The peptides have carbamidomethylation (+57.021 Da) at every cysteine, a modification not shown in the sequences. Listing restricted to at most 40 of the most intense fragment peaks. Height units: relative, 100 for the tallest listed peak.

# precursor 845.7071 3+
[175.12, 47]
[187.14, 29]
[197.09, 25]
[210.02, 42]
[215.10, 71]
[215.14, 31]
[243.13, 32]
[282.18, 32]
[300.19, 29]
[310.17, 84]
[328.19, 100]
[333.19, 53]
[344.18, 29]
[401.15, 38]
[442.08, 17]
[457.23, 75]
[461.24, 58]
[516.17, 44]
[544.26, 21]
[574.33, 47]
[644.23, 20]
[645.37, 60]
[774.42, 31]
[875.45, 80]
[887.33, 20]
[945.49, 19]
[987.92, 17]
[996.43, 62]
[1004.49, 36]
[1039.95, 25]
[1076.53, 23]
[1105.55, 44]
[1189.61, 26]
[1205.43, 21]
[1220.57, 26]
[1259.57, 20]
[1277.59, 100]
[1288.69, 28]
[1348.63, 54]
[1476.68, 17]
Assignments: 175.12 y(1), 187.14 int TL-CO, 197.09 b(2)-H2O, 215.10 b(2), 215.14 int TL, 243.13 int LE, 300.19 a(3), 310.17 b(3)-H2O, 328.19 b(3), 333.19 y(3), 344.18 int TLE, 401.15 int PGMD, 457.23 b(4), 461.24 y(4), 516.17 int PGMDD, 544.26 b(5), 574.33 y(5), 644.23 int PGMDDQ, 645.37 y(6), 875.45 y(8), 987.92 y(19)-NH3 2+, 996.43 y(19) 2+, 1004.49 y(9), 1039.95 y(20) 2+, 1105.55 y(10), 1220.57 y(11), 1259.57 y(12)-H2O, 1277.59 y(12), 1348.63 y(13), 1476.68 y(14)
Suggested sequence: [+42.0106]-ATLESPGMDDQAGDTETEALQSAR (99%)
Modifications: acetylation on the N-terminus
Chemical formula: C101H163N29O45S
Mass error: -3.3 ppm
Bonds covered: 16 of 23
From protein: DNA-directed RNA polymerase I subunit RPA49 (Polr1e, Q8K202)
Protein positions: 2-25
Neutral mass: 2534.099 Da

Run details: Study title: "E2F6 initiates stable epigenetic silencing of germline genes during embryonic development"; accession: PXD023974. Organism: Mus musculus. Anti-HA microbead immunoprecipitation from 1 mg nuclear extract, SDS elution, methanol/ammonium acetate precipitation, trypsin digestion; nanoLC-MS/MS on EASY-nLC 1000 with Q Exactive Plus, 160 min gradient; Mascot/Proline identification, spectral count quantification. The sample: strain: E14TG2a embryonic stem cells; material: nuclear extract; genotype: control (no tagged E2F6); treatment: anti-HA immunoprecipitation. The measurements were made on Q Exactive Plus.